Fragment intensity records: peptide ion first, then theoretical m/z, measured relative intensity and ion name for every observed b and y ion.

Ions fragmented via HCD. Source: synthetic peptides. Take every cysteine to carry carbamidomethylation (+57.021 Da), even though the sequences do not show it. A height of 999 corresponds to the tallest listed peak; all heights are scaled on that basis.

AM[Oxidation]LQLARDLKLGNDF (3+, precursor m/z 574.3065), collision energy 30
166.086	113	y1
219.080	318	b2
281.113	62	y2
332.164	51	b3
395.156	10	y3
400.726	3	b7^2
452.178	22	y4
458.239	7	b8^2
460.222	13	b4
539.288	34	y9^2
565.262	48	y5
573.307	7	b5
578.829	6	b10^2
631.349	171	y11^2
635.371	9	b11^2
663.882	11	b12^2
693.357	28	y6
695.378	318	y12^2
720.903	14	b13^2
751.920	999	y13^2
778.417	46	b14^2
806.441	29	y7
825.438	72	y14^2
915.472	7	b8
921.468	10	y8
1028.556	8	b9
1077.569	4	y9
1148.606	5	y10
1261.690	9	y11

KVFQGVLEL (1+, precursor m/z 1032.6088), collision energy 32
374.229	125	y3
503.298	213	b4
560.319	131	b5
659.388	885	b6
772.472	672	b7
805.445	131	y7
901.514	999	b8

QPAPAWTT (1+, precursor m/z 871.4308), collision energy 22
226.119	38	b2
297.156	82	b3
394.208	16	b4
407.193	99	y3
465.246	74	b5
575.282	999	y5
646.320	271	y6
651.325	210	b6
743.372	66	y7
752.373	177	b7

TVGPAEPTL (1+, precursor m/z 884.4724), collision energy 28
201.123	14	b2
233.150	125	y2
258.145	18	b3
330.202	999	y3
426.235	69	b5
459.245	127	y4
555.277	672	b6
627.335	379	y6
652.330	47	b7
684.356	896	y7
753.378	78	b8
783.425	19	y8

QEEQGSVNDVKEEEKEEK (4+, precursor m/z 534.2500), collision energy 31
147.113	248	y1
258.108	179	b2
276.155	133	y2
331.671	91	y5^2
383.200	81	y9^3
387.151	114	b3
405.198	60	y3
459.556	169	y11^3
460.714	39	y7^2
492.579	189	y12^3
521.590	100	y13^3
524.761	410	y8^2
540.597	546	y14^3
572.231	48	b5
574.296	327	y9^2
583.283	267	y15^3
631.809	434	y10^2
672.307	86	b12^2
688.831	999	y11^2
738.365	257	y12^2
781.881	68	y13^2
791.378	208	y6
810.392	164	y14^2
920.421	117	y7
938.942	55	y16^2
1048.516	72	y8

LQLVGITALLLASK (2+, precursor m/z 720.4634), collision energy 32
147.113	27	y1
234.145	38	y2
242.150	999	b2
305.182	68	y3
355.234	394	b3
418.266	87	y4
454.302	31	b4
511.324	17	b5
531.350	75	y5
624.408	8	b6
644.434	50	y6
715.471	71	y7
816.519	212	y8
929.603	71	y9
986.624	497	y10
1085.693	299	y11
1198.777	301	y12

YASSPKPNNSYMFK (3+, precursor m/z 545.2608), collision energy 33
147.113	316	y1
235.108	559	b2
294.181	313	y2
322.140	50	b3
423.211	10	b8^2
425.222	141	y3
500.731	170	y8^2
506.225	14	b5
564.779	143	y9^2
588.285	67	y4
613.305	540	y10^2
656.821	213	y11^2
675.317	57	y5
700.337	534	y12^2
735.856	462	y13^2
789.360	53	y6
845.415	15	b8
903.403	57	y7
1000.456	999	y8
1046.490	27	b10
1128.551	60	y9
1225.603	84	y10

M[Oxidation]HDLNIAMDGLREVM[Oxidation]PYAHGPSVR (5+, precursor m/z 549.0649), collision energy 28
175.119	34	y1
285.102	32	b2
314.131	70	b5^2
326.680	84	y6^2
362.198	21	y7^2
370.673	113	b6^2
400.129	32	b3
406.192	35	b7^2
458.272	36	y4
492.257	131	y9^2
513.213	62	b4
515.294	140	y5
543.284	71	y14^3
562.291	274	y15^3
565.774	22	y10^2
600.633	481	y16^3
627.255	538	b5
644.314	999	y17^3
652.353	109	y6
667.993	593	y18^3
705.687	50	y19^3
723.390	80	y7
740.340	232	b6
806.385	25	b14^2
811.377	77	b7
900.446	29	y16^2
983.506	27	y9

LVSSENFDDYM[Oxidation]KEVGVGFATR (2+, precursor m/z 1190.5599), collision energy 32
175.119	284	y1
213.160	289	b2
276.167	154	y2
300.192	79	b3
347.204	230	y3
494.272	118	y4
516.266	78	b5
551.294	754	y5
630.309	61	b6
650.362	113	y6
707.383	999	y7
777.378	54	b7
806.452	492	y8
892.405	118	b8
935.495	454	y9
1007.432	100	b9
1052.980	446	b19^2
1063.589	288	y10
1084.484	65	y19^2
1210.625	110	y11
1373.688	104	y12
1488.715	68	y13
1603.742	97	y14

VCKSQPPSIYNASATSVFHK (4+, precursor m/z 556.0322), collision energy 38
147.113	340	y1
238.120	178	b4^2
240.134	57	y6^3
260.106	539	b2
284.172	999	y2
350.676	54	b6^2
359.698	78	y6^2
431.240	841	y3
442.718	75	b8^2
499.260	176	b9^2
530.309	303	y4
580.792	75	b10^2
603.292	351	b5
617.341	610	y5
637.814	59	b11^2
673.332	82	b12^2
718.388	810	y6
789.425	590	y7
876.457	596	y8
884.429	229	b8
947.495	275	y9
997.514	239	b9
1061.523	196	y19^2
1061.537	196	y10
1224.601	85	y11

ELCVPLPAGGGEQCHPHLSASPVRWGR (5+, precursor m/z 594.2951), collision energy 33
175.119	33	y1
232.140	8	y2
243.134	83	b2
287.664	3	y4^2
310.175	6	y8^3
337.198	3	y5^2
385.725	22	y6^2
403.165	330	b3
418.220	20	y3
422.567	37	y11^3
429.241	22	y7^2
454.918	114	y12^3
464.759	25	y8^2
500.604	20	y13^3
502.233	252	b4
508.275	180	y9^2
553.948	53	y14^3
596.634	45	y15^3
599.286	146	b5
633.347	102	y11^2
639.648	36	y16^3
658.655	134	y17^3
677.662	231	y18^3
681.873	789	y12^2
696.670	999	y19^3
712.370	119	b6
720.349	603	y20^3
750.403	151	y13^2
752.700	461	y21^3
770.442	8	y6
790.394	13	y22^3
830.418	112	y14^2
857.474	8	y7
958.968	14	y16^2
987.479	23	y17^2
1015.543	10	y9
1015.990	27	y18^2
1044.501	108	y19^2
1080.019	73	y20^2
1128.546	24	y21^2

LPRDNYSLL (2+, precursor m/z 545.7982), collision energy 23
132.102	228	y1
245.186	347	y2
332.218	39	y3
367.245	11	b3
380.193	39	b6^2
423.709	300	b7^2
480.251	341	b8^2
482.272	12	b4
489.256	49	y8^2
495.281	9	y4
596.315	33	b5
759.378	186	b6
846.410	999	b7
880.452	29	y7
959.495	593	b8
977.505	69	y8

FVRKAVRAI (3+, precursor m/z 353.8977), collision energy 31
132.102	96	y1
203.139	28	y2
247.144	18	b2
266.174	9	b4^2
301.692	25	b5^2
329.224	18	y6^2
351.227	38	b6^2
359.240	70	y3
403.245	20	b3
407.275	238	y7^2
429.277	13	b7^2
456.809	999	y8^2
458.309	153	y4
529.346	165	y5
531.340	44	b4
657.441	126	y6

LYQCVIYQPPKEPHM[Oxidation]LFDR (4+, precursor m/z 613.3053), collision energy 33
175.119	235	y1
277.155	187	b2
354.168	32	y8^3
405.213	85	b3
417.700	30	y6^2
429.217	19	y10^3
437.214	33	y3
461.568	111	y11^3
466.226	211	y7^2
550.298	75	y4
565.244	34	b4
585.296	70	b14^3
594.795	42	y9^2
596.303	100	y14^3
629.326	59	y15^3
643.322	230	y10^2
664.312	91	b5
682.669	42	y16^3
691.848	999	y11^2
697.334	60	y5
725.356	38	y17^3
755.877	41	y12^2
777.396	59	b6
837.409	115	y13^2
893.951	63	y14^2
931.445	122	y7
943.485	44	y15^2
1023.500	55	y16^2
1060.488	46	y8
1382.688	40	y11